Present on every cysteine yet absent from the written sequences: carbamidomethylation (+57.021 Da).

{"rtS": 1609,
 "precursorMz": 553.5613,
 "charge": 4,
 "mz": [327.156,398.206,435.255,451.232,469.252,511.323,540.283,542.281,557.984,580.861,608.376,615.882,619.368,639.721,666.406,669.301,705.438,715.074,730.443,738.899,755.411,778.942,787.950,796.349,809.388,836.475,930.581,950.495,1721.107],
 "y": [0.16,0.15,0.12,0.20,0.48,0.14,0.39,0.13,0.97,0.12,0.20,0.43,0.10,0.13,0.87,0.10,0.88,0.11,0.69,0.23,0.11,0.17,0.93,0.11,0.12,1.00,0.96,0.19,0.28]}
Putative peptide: SPAAAAAPDGATATKPKPPPIGPK, strong, 90%
Chemical formula: C99H163N27O30
Mass error: +4.6 ppm
Explained intensity: 77%
Bond coverage: 11 of 23
Measured neutral mass: 2210.216 Da
Ion assignments: 511.323 is y5, 608.376 is y6 +P, 705.438 is y7 +P, 930.581 is y9 +PK, 615.882 is y12(2+) +ATK, 666.406 is y13(2+) +T, 730.443 is y15(2+) +GA, 787.950 is y16(2+) +D, 836.475 is y17(2+) +P, 557.984 is y17(3+), 398.206 is b5, 540.283 is b7 +AA, 809.388 is b10 +PDG, 778.942 is y16-H2O(2+), 451.232 is b6-H2O

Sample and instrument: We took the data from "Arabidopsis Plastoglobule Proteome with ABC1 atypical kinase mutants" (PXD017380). Biological source: Arabidopsis thaliana. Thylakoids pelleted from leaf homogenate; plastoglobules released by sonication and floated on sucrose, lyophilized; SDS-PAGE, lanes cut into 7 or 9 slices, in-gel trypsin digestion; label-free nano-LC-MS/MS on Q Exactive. Experimental condition: strain: Col-0; time: 2.5 weeks growth; medium: soil, 16 hour photoperiod. Digested with trypsin. Which instrument? Q Exactive.